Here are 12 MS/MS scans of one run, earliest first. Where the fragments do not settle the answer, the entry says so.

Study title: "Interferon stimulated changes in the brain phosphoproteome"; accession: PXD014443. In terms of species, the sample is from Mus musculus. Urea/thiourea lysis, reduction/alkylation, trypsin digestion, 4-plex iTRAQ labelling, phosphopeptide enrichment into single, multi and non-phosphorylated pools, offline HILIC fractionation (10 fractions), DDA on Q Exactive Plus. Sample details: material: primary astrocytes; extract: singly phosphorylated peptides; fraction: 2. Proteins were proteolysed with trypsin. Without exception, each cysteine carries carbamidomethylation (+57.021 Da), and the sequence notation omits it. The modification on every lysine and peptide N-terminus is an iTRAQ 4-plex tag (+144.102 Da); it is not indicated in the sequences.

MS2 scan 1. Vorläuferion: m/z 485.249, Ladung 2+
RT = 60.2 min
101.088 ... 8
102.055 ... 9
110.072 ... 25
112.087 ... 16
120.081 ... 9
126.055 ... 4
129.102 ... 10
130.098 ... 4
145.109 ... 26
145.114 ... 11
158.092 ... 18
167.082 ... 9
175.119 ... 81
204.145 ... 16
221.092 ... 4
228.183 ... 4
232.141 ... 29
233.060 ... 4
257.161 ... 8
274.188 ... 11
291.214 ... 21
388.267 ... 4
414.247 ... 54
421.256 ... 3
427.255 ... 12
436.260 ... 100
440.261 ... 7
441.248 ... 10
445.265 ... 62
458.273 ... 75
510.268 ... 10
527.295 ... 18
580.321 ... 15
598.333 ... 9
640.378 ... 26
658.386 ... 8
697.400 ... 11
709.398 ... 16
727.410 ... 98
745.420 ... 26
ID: SLS(ph)PSVR [99%]
Explained intensity: 58%; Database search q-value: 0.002; Observed mass: 968.483 Da
Identified fragments: 175.119 y1, 274.188 y2, 458.273 y4, 232.141 b1, 158.092 y1-NH3, 257.161 y2-NH3, 440.261 y4-H2O, 441.248 y4-NH3, 527.295 y5-H3PO4, 640.378 y6-H3PO4, 414.247 b3-H3PO4, 598.333 b5-H3PO4, 697.400 b6-H3PO4, 204.145 a1, 436.260 prec-H3PO4^2+, 112.087 immonium R-NH3, 145.109 intact tag

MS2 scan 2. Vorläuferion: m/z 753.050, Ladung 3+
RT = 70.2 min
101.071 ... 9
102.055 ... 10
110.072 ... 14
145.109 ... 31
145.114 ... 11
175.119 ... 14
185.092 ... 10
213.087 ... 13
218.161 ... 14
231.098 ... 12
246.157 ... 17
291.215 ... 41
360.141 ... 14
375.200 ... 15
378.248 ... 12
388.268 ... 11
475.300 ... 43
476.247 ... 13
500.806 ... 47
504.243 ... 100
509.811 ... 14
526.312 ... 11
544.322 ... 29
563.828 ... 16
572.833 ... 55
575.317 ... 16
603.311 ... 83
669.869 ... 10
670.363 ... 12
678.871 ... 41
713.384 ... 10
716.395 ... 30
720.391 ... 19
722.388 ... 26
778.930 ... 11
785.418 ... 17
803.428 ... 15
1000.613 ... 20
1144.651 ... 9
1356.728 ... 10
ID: TEEVLSPDGSPSKS(ph)PSK [85%] / TEEVLSPDGS(ph)PSKSPSK [5%] / TEEVLSPDGSPS(ph)KSPSK [5%]
Positional isomers that this scan does not fully resolve.
Explained intensity: 83%; Protein: Gamma-adducin (Add3, Q9QYB5); Residues: 668-684; Observed mass: 2256.128 Da
Identified fragments under the best match: 291.215 y1, 378.248 y2, 475.300 y3, 246.157 b1, 375.200 b2, 504.243 b3, 603.311 b4, 716.395 b5, 803.428 b6, 544.322 y4-H3PO4, 1000.613 y7-H3PO4, 500.806 y7-H3PO4^2+, 1144.651 y9-H3PO4, 572.833 y9-H3PO4^2+, 1356.728 y11-H3PO4, 678.871 y11-H3PO4^2+, 722.388 y12-H3PO4^2+, 778.930 y13-H3PO4^2+, 785.418 b6-H2O, 218.161 a1, 476.247 a3, 575.317 a4, 720.391 prec-H3PO4^3+, 185.092 internal SP, 213.087 internal PD, 102.055 immonium E, 145.109 intact tag

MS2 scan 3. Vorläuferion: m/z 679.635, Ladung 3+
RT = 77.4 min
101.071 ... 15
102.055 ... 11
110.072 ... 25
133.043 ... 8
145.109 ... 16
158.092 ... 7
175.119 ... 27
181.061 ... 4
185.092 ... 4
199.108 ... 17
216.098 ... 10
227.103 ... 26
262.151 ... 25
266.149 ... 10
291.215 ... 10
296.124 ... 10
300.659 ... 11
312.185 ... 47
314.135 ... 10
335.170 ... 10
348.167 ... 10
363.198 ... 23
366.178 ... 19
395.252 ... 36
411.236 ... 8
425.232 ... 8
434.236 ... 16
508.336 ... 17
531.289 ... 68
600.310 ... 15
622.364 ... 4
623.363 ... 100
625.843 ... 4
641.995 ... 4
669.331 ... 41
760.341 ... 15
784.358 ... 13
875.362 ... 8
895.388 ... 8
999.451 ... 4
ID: IHIDPESQDCS(ph)PATSR [99%]
Explained intensity: 83%; Protein: PDZ and LIM domain protein 4 (Pdlim4, P70271); Residues: 101-116; Observed mass: 2035.883 Da
Identified fragments: 175.119 y1, 262.151 y2, 363.198 y3, 434.236 y4, 531.289 y5, 266.149 y5^2+, 395.252 b2, 508.336 b3, 623.363 b4, 312.185 b4^2+, 425.232 b6^2+, 158.092 y1-NH3, 600.310 y6-H3PO4, 300.659 y6-H3PO4^2+, 760.341 y7-H3PO4, 875.362 y8-H3PO4, 199.108 internal PE-CO, 216.098 internal SQ, 227.103 internal PE, 296.124 internal PES-H2O, 314.135 internal PES, 366.178 internal HID, 101.071 immonium Q, 102.055 immonium E, 110.072 immonium H, 133.043 immonium C(cam), 145.109 intact tag

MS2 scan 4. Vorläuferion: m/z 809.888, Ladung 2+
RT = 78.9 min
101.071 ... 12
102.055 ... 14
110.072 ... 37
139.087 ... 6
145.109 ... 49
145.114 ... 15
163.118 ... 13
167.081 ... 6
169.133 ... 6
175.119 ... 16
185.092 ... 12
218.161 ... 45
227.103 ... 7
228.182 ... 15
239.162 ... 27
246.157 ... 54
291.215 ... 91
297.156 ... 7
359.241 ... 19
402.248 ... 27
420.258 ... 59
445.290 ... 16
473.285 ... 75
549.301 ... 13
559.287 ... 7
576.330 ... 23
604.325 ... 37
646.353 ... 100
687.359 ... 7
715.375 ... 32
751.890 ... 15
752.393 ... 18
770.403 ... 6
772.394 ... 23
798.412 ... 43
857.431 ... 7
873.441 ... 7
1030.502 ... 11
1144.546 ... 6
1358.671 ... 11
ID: TLNMTTS(ph)PEEK [90%]
Explained intensity: 67%; Protein: GMP synthase [glutamine-hydrolyzing] (Gmps, Q3THK7); Residues: 326-336; Observed mass: 1617.761 Da
Identified fragments: 291.215 y1, 420.258 y2, 549.301 y3, 646.353 y4, 246.157 b1, 359.241 b2, 473.285 b3, 604.325 b4, 402.248 y2-H2O, 715.375 y5-H3PO4, 687.359 b5-H2O, 218.161 a1, 445.290 a3, 576.330 a4, 227.103 internal PE, 102.055 immonium E, 145.109 intact tag

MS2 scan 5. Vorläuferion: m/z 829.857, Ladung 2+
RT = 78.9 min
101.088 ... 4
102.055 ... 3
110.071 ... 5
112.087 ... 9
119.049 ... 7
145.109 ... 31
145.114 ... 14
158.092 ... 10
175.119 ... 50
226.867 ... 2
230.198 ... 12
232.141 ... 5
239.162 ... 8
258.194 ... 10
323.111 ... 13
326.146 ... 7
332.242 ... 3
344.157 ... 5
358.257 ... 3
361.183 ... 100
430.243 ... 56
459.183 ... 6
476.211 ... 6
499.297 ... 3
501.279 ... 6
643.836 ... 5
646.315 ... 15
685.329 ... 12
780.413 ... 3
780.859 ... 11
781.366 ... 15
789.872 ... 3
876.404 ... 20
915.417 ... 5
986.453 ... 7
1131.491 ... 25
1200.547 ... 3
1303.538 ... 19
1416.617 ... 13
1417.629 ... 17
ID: LGDAS(ph)DTEAVDGER [99%]
Explained intensity: 79%; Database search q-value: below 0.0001; Protein: Centrosomal protein of 170 kDa protein B (Cep170b, Q80U49); Residues: 1118-1131; Observed mass: 1657.699 Da
Identified fragments: 175.119 y1, 361.183 y3, 476.211 y4, 646.315 y6, 876.404 y8, 258.194 b1, 430.243 b3, 501.279 b4, 158.092 y1-NH3, 344.157 y3-NH3, 459.183 y4-NH3, 1131.491 y11-H3PO4, 1303.538 y13-H3PO4, 685.329 b6-H3PO4, 915.417 b8-H3PO4, 986.453 b9-H3PO4, 1200.547 b11-H3PO4, 230.198 a1, 780.859 prec-H3PO4^2+, 102.055 immonium E, 112.087 immonium R-NH3, 145.109 intact tag, 781.366 prec-H3PO4^2+ M+1

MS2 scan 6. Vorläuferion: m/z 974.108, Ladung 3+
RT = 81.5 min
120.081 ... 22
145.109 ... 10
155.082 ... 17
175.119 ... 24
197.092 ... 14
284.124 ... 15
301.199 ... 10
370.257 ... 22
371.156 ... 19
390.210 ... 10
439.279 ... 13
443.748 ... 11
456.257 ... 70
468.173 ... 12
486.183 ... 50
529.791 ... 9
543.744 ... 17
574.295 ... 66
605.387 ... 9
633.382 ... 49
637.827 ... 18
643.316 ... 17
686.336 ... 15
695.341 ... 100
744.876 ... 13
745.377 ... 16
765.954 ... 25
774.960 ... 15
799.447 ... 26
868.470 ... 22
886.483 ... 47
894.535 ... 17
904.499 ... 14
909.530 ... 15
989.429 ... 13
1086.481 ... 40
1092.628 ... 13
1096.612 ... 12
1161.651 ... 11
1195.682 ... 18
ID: SKEPSSPGTDDVFTPGSSDS(ph)PSSQR [98%]
Explained intensity: 65%; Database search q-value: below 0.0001; Protein: Sodium/hydrogen exchanger 1 (Slc9a1, Q61165); Residues: 771-795; Observed mass: 2919.302 Da
Identified fragments: 175.119 y1, 390.210 y3, 574.295 y5, 633.382 b3, 904.499 b6, 529.791 b8^2+, 637.827 b10^2+, 695.341 b11^2+, 744.876 b12^2+, 643.316 y6-H3PO4, 989.429 y10-H3PO4, 1086.481 y11-H3PO4, 543.744 y11-H3PO4^2+, 886.483 b6-H2O, 443.748 b6-H2O^2+, 686.336 b11-H2O^2+, 605.387 a3, 155.082 internal PG, 371.156 internal PGTD, 486.183 internal PGTDD, 120.081 immonium F, 145.109 intact tag, 745.377 b12^2+ M+1

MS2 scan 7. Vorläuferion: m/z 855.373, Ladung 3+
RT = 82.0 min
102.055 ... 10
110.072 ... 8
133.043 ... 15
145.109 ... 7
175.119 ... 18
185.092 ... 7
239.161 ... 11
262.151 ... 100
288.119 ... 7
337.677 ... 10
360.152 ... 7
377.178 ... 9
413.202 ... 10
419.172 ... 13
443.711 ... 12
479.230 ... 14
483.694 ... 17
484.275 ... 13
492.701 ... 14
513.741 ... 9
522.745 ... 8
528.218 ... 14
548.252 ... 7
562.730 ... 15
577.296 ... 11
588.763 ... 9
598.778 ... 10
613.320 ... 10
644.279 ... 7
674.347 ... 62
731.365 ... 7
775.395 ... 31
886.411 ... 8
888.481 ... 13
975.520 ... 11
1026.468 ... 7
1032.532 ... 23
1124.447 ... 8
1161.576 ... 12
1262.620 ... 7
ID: RNS(ph)EGSEASCTEGSLTPSLDSR [75%] / RNSEGS(ph)EASCTEGSLTPSLDSR [25%]
Positional isomers that this scan does not fully resolve.
Protein: Rho GTPase-activating protein 21 (Arhgap21, Q6DFV3); Residues: 1654-1675; Observed mass: 2563.097 Da
Identified fragments under the best match: 175.119 y1, 262.151 y2, 377.178 y3, 577.296 y5, 674.347 y6, 337.677 y6^2+, 775.395 y7, 888.481 y8, 975.520 y9, 1032.532 y10, 1161.576 y11, 1262.620 y12, 492.701 b7^2+, 528.218 b8^2+, 360.152 y3-NH3, 484.275 b3-H3PO4, 613.320 b4-H3PO4, 419.172 b6-H2O^2+, 886.411 b7-H3PO4, 443.711 b7-H3PO4^2+, 483.694 b7-H2O^2+, 479.230 b8-H3PO4^2+, 1124.447 b9-H2O, 522.745 b9-H3PO4^2+, 562.730 b9-H2O^2+, 185.092 internal PS, 288.119 internal SEA, 413.202 internal PSLD, 102.055 immonium E, 133.043 immonium C(cam), 145.109 intact tag

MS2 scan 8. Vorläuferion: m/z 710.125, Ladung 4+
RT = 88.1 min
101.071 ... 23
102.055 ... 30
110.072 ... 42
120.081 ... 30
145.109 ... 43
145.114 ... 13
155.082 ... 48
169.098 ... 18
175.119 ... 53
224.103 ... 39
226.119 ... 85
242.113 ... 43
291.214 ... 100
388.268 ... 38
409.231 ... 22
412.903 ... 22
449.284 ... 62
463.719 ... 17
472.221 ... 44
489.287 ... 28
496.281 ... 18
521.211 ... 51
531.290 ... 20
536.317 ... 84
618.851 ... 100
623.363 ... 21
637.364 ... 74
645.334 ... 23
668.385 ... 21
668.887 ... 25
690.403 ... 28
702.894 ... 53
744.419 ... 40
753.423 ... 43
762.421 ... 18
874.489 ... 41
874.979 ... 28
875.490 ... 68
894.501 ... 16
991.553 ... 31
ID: DKRPLS(ph)GPDVSTPQPGSLTSGTK [90%]
Explained intensity: 45%; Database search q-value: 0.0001; Protein: Serine/threonine-protein kinase PAK 4 (Pak4, Q8BTW9); Residues: 176-198; Observed mass: 2836.471 Da
Identified fragments: 291.214 y1, 449.284 y3, 536.317 y4, 637.364 y5, 894.501 y8, 991.553 y9, 496.281 y9^2+, 618.851 b9-H3PO4^2+, 668.385 b10-H3PO4^2+, 762.421 b12-H3PO4^2+, 874.979 b14-H3PO4^2+, 224.103 internal PGS-H2O, 242.113 internal PGS, 101.071 immonium Q, 145.109 intact tag, 668.887 b10-H3PO4^2+ M+1

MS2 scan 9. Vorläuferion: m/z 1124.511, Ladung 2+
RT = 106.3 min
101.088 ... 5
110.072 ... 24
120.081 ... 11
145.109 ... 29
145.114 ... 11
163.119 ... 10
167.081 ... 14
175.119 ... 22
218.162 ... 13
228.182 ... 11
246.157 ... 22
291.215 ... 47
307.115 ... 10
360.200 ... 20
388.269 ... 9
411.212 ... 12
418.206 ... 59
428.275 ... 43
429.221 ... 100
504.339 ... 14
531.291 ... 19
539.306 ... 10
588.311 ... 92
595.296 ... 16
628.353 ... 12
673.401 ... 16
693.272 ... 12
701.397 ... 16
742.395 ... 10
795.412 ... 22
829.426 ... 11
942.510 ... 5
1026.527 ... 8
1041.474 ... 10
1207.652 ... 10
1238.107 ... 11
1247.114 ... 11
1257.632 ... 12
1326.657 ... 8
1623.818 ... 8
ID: TNS(ph)PSIS(ph)PSMLSNAEHK [50%] / TNS(ph)PS(ph)ISPSMLSNAEHK [40%]
Positional isomers that this scan does not fully resolve.
Protein: Ataxin-2 (Atxn2, O70305); Residues: 830-846; Observed mass: 2247.007 Da
Identified fragments under the best match: 291.215 y1, 428.275 y2, 628.353 y4, 742.395 y5, 829.426 y6, 942.510 y7, 1257.632 y10, 246.157 b1, 360.200 b2, 539.306 y3-H2O, 1326.657 y11-H3PO4, 1623.818 y14-H3PO4, 429.221 b3-H3PO4, 693.272 b5-H2O, 218.162 a1, 110.072 immonium H, 145.109 intact tag

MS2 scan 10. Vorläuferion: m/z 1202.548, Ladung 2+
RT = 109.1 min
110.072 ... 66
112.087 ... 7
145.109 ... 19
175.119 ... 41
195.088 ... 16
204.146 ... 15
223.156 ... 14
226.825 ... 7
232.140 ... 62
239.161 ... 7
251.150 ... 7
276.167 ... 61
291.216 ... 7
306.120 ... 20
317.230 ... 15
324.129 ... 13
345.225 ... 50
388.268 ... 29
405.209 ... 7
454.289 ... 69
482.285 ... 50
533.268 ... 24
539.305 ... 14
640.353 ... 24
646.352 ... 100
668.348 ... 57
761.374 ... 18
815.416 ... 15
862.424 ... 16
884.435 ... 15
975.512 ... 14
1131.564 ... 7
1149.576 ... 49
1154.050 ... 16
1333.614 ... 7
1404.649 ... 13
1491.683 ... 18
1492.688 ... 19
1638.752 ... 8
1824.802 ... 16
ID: SLHGEFSAS(ph)DSSLTDIQETR [80%] / SLHGEFSASDSS(ph)LTDIQETR [5%] / SLHGEFS(ph)ASDSSLTDIQETR [5%] / SLHGEFSASDS(ph)SLTDIQETR [5%]
Positional isomers that this scan does not fully resolve.
Protein: Signal-induced proliferation-associated 1-like protein 1 (Sipa1l1, Q8C0T5); Residues: 1618-1637; Observed mass: 2403.081 Da
Identified fragments under the best match: 175.119 y1, 276.167 y2, 405.209 y3, 533.268 y4, 646.352 y5, 761.374 y6, 862.424 y7, 975.512 y8, 1149.576 y10, 232.140 b1, 345.225 b2, 482.285 b3, 539.305 b4, 668.348 b5, 815.416 b6, 1131.564 y10-H2O, 1333.614 y12-H3PO4, 1404.649 y13-H3PO4, 1491.683 y14-H3PO4, 1638.752 y15-H3PO4, 884.435 b7-H2O, 204.146 a1, 317.230 a2, 454.289 a3, 640.353 a5, 195.088 internal HG, 223.156 internal LH-CO, 251.150 internal LH, 306.120 internal HGE-H2O, 324.129 internal HGE, 110.072 immonium H, 112.087 immonium R-NH3, 145.109 intact tag, 1492.688 y14-H3PO4 M+1

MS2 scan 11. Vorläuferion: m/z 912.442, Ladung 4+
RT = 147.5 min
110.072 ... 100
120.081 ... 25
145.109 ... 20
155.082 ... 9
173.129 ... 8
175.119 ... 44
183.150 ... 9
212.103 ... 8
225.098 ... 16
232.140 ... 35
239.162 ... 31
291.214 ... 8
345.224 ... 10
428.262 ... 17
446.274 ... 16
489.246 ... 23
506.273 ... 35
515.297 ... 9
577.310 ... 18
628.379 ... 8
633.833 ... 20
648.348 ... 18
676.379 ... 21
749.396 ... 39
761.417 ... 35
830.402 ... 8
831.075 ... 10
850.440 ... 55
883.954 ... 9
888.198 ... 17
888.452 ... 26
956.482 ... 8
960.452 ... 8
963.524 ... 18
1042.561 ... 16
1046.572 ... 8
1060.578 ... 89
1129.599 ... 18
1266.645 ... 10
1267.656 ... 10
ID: SLTSLDTALAELRDNHSQADHS(ph)PLTTAAPFSR [90%]
Explained intensity: 77%; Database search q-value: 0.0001; Observed mass: 3645.739 Da
Identified fragments: 175.119 y1, 506.273 y4, 577.310 y5, 648.348 y6, 749.396 y7, 850.440 y8, 963.524 y9, 1060.578 y10, 232.140 b1, 345.224 b2, 446.274 b3, 761.417 b6, 489.246 y4-NH3, 1042.561 y10-H2O, 1129.599 y11-H3PO4, 633.833 y12-H3PO4^2+, 428.262 b3-H2O, 515.297 b4-H2O, 628.379 b5-H2O, 225.098 internal HS, 110.072 immonium H, 120.081 immonium F, 145.109 intact tag

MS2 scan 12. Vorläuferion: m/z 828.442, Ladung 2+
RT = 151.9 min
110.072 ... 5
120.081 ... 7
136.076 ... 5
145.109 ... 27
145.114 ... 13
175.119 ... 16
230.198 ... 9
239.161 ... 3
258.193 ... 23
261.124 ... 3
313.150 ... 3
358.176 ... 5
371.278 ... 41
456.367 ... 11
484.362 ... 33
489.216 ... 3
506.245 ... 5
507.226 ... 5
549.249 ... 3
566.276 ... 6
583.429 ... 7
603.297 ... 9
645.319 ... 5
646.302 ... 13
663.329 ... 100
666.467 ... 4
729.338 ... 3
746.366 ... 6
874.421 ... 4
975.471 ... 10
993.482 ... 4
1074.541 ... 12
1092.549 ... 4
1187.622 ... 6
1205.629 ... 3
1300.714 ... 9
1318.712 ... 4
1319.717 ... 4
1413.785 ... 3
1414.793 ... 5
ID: ILIVTQT(ph)PPYMR [95%]
Explained intensity: 81%; Protein: La-related protein 1 (Larp1, Q6ZQ58); Residues: 620-631; Observed mass: 1654.869 Da
Identified fragments: 175.119 y1, 566.276 y4, 663.329 y5, 258.193 b1, 371.278 b2, 484.362 b3, 583.429 b4, 549.249 y4-NH3, 646.302 y5-NH3, 746.366 y6-H3PO4, 874.421 y7-H3PO4, 975.471 y8-H3PO4, 1074.541 y9-H3PO4, 1187.622 y10-H3PO4, 1300.714 y11-H3PO4, 666.467 b5-H2O, 230.198 a1, 456.367 a3, 261.124 internal PY, 358.176 internal PPY, 489.216 internal PPYM, 136.076 immonium Y, 145.109 intact tag